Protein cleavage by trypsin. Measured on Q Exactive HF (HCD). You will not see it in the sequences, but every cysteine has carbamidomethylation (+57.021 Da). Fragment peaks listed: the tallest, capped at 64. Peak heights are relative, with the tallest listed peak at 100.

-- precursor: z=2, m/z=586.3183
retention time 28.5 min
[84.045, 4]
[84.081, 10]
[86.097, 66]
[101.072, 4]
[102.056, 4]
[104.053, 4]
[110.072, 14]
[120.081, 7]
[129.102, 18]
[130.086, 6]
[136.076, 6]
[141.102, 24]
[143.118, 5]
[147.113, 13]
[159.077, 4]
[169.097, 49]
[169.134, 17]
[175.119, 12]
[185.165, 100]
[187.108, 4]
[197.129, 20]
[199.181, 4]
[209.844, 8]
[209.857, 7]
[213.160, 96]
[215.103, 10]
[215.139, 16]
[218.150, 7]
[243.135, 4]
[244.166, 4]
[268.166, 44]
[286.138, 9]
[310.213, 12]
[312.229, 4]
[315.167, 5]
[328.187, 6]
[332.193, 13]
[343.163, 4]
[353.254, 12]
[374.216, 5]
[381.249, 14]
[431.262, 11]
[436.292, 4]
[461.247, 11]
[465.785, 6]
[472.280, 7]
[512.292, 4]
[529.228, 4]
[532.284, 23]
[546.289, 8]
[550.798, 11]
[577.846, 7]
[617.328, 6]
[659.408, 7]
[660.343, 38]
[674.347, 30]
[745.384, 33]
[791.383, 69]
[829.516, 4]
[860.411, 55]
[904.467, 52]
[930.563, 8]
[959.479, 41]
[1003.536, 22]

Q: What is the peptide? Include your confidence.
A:
1) VLVDAGADVNAK (prob. 99%)

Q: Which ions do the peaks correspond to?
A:
- K-NH3 immonium, 84.081
- L/I immonium, 86.097
- y1-H2O+, 129.102
- y1-NH3+, 130.086
- y1+, 147.113
- a2+, 185.165
- int. VD-CO, 187.108
- b2+, 213.160
- int. VD, 215.103
- y2+, 218.150
- int. VDA, 286.138
- b3+, 312.229
- y3-NH3+, 315.167
- int. LVD, 328.187
- y3+, 332.193
- int. VDAG, 343.163
- y4+, 431.262
- y5+, 546.289
- y6+, 617.328
- y7+, 674.347
- y8+, 745.384
- y9+, 860.411
- y10+, 959.479